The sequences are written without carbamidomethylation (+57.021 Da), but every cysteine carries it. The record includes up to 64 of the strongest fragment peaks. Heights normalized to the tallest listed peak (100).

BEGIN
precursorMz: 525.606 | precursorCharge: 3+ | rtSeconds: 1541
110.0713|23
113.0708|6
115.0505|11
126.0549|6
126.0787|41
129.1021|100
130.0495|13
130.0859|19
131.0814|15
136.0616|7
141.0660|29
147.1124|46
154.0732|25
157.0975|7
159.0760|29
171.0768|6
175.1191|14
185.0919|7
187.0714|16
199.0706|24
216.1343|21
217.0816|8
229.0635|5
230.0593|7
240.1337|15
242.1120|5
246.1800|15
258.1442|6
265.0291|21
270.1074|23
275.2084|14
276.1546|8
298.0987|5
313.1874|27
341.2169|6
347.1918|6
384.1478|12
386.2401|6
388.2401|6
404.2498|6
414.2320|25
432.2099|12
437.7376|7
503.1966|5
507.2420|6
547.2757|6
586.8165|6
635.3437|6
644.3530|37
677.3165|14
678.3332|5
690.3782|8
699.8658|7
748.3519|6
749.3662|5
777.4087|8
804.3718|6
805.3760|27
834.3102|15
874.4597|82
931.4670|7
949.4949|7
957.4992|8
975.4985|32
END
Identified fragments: [(147.1124, "y1"), (275.2084, "y2"), (404.2498, "y3"), (690.3782, "y6"), (777.4087, "y7"), (874.4597, "y8"), (437.7376, "y8^2"), (975.4985, "y9"), (644.3530, "y12^2"), (159.0760, "b2"), (129.1021, "y1-18"), (130.0859, "y1-17"), (386.2401, "y3-18"), (258.1442, "y4-17^2"), (957.4992, "y9-18"), (586.8165, "y11-18^2"), (635.3437, "y12-18^2"), (699.8658, "y13-18^2"), (141.0660, "b2-18"), (270.1074, "b3-18"), (131.0814, "a2"), (313.1874, "PSK internal"), (414.2320, "PSKT internal")]
Interpretation: ASEPSKTPSSAQEKK - 0.99
Modified residues: none
Molecular formula: C65H111N19O26
Explained intensity: 54%
Cleavages seen: 9 of 14
Order not fixed by the main ion series: A1-S2, P4-K6, S10-Q12

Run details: Species in the dataset: Macaca mulatta and Rattus norvegicus. Sample details: material: dorsolateral prefrontal cortex; time: 25.3 years of age; age group: aged; extract: heat-stable fraction, total lysate (unenriched). Proteins were subjected to digestion with trypsin. Recorded on Q Exactive.